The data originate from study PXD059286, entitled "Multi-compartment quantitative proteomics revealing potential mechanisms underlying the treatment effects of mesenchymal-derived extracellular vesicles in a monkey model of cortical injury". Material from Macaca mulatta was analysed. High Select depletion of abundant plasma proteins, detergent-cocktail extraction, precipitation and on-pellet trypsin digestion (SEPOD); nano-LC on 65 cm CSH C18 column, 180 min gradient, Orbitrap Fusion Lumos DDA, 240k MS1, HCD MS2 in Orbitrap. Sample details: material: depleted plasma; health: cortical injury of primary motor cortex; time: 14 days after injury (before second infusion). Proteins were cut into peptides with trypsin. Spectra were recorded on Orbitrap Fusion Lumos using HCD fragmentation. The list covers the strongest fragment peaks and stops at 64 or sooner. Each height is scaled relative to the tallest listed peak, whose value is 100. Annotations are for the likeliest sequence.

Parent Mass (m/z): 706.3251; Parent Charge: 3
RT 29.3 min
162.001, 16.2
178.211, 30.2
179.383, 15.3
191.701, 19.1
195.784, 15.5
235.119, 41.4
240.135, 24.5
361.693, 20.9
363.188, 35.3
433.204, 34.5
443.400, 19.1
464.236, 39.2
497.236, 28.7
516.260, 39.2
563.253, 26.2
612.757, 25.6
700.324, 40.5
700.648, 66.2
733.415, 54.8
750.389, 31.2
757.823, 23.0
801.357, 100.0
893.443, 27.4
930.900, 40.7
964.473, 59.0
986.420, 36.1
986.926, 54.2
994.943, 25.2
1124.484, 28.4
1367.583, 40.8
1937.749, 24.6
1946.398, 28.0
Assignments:
m/z 801.357: y14++
m/z 700.648: parent-NH3+++
m/z 964.473: y9
m/z 733.415: y7
m/z 986.926: y17-NH3++ isotope
m/z 235.119: int PH
m/z 1367.583: y12
m/z 930.900: y16++
m/z 700.324: parent-H2O+++
m/z 464.236: y4
m/z 516.260: b4
m/z 986.420: y17-NH3++
m/z 363.188: y3
m/z 433.204: b7++
m/z 497.236: b8++
m/z 893.443: y8
m/z 612.757: b10++
m/z 994.943: y17++
m/z 240.135: b2-NH3
Match: KQC(cam)VPHDQC(cam)AC(cam)GVLTSEK
Assignment confidence: 99%
Modified residues: carbamidomethylation on C3, carbamidomethylation on C9 and carbamidomethylation on C11 | Monoisotopic mass: 2115.9500 Da | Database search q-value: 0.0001 | Residues whose order the peaks leave open: C3-V4, P5-H6, G12-L14, S16-K18